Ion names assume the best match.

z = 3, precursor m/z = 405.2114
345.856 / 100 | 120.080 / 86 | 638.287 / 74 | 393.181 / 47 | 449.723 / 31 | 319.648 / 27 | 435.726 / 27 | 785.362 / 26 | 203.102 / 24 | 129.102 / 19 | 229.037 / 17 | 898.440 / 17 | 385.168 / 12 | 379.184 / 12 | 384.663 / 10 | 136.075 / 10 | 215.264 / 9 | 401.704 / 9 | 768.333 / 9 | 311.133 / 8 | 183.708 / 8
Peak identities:
- 120.080: immonium F
- 203.102: y(2)
- 311.133: b(5)-NH3 2+
- 319.648: b(5) 2+
- 393.181: b(6) 2+
- 449.723: b(7) 2+
- 638.287: b(5)
- 768.333: b(6)-NH3
- 785.362: b(6)
- 898.440: b(7)
Sequences that fit:
1. KEQDHFLISP - 90%
PTMs: none | Molecular formula: C55H84N14O17 | Calculated monoisotopic mass: 1212.6139 Da | Mass error: -1.2 ppm | Matched intensity: 60% | Backbone bonds with an ion: 4 of 9 | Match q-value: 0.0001 | Protein: Beta-adducin (ADD2, P35612) | Taxon: Homo sapiens

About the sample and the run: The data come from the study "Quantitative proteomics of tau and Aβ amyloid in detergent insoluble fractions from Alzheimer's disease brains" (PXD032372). Derived from Homo sapiens. Recorded for this sample: material: frontal cortex; clinical group: Alzheimer's disease. The digestion used Lys-N. Instrument used: Orbitrap Eclipse. Fragmentation used: HCD.